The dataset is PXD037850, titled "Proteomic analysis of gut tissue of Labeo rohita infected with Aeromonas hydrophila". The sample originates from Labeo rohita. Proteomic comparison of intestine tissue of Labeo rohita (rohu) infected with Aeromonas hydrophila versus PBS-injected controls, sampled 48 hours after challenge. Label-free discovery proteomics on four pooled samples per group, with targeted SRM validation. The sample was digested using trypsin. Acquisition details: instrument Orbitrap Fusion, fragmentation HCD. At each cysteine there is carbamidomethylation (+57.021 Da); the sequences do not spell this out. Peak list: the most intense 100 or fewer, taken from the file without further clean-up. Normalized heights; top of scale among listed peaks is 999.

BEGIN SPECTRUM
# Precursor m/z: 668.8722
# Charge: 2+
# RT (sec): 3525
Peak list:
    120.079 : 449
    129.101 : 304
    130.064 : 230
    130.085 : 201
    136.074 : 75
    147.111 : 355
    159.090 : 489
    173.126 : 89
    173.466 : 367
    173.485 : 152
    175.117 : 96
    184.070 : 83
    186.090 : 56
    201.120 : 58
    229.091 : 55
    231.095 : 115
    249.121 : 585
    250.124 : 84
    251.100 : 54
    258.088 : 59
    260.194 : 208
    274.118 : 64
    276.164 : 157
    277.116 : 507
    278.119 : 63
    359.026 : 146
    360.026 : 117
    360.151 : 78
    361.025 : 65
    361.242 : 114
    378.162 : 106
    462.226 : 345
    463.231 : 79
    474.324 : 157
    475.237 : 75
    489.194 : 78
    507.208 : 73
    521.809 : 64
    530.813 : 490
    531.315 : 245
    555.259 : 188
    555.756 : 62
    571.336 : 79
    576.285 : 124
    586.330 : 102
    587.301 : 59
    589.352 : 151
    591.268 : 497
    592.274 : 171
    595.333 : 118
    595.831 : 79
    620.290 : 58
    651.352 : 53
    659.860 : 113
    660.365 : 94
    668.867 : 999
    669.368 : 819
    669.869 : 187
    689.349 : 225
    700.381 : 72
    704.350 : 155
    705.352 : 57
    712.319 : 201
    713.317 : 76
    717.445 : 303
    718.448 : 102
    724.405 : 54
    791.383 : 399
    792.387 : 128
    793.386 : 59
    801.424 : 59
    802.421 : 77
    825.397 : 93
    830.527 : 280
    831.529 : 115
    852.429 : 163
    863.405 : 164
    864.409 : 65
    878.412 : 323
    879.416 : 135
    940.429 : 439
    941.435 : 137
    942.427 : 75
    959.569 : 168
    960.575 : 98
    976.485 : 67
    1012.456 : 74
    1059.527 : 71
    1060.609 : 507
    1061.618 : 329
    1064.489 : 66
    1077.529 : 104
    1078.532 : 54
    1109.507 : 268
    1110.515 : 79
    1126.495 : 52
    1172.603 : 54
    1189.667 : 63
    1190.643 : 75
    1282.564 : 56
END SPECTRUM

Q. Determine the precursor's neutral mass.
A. 1335.730 Da, calculated as (m/z − 1.00728) × 2.

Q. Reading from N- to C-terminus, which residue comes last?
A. K = lysine.

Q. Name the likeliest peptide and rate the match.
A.
1) FETELKDITLK: very high

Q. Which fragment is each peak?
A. 120.079 = imm F, 129.101 = y1-H2O+, 130.085 = y1-NH3+, 147.111 = y1+, 231.095 = internal ET, 249.121 = a2+, 250.124 = a2+ M+1, 260.194 = y2+, 277.116 = b2+, 278.119 = b2+ M+1, 360.151 = b3-H2O+, 361.242 = y3+, 378.162 = b3+, 474.324 = y4+, 489.194 = b4-H2O+, 507.208 = b4+, 521.809 = y9-H2O++, 530.813 = y9++, 531.315 = y9++ M+1, 571.336 = y5-H2O+, 586.330 = y10-H2O++, 587.301 = b10-NH3++, 589.352 = y5+, 595.333 = y10++, 595.831 = y10++ M+1, 620.290 = b5+, 659.860 = p-H2O++, 660.365 = p-H2O++ M+1, 668.867 = p++, 669.368 = p++ M+1, 669.869 = p++ M+2, 717.445 = y6+, 718.448 = y6+ M+1, 830.527 = y7+, 831.529 = y7+ M+1, 863.405 = b7+, 864.409 = b7+ M+1, 959.569 = y8+, 960.575 = y8+ M+1, 976.485 = b8+, 1059.527 = b9-H2O+, 1060.609 = y9+, 1061.618 = y9+ M+1, 1077.529 = b9+, 1078.532 = b9+ M+1, 1172.603 = b10-H2O+, 1189.667 = y10+
Further peaks fit a co-eluting peptide: KPENQDIDWSSIEGETR/3 at m/z 668.65, with 175.117 = y1+, 276.164 = y2+, 462.226 = y4+, 591.268 = y5+, 704.350 = y6+, 712.319 = b6+, 791.383 = y7+, 878.412 = y8+, 940.429 = b8+, 1064.489 = y9+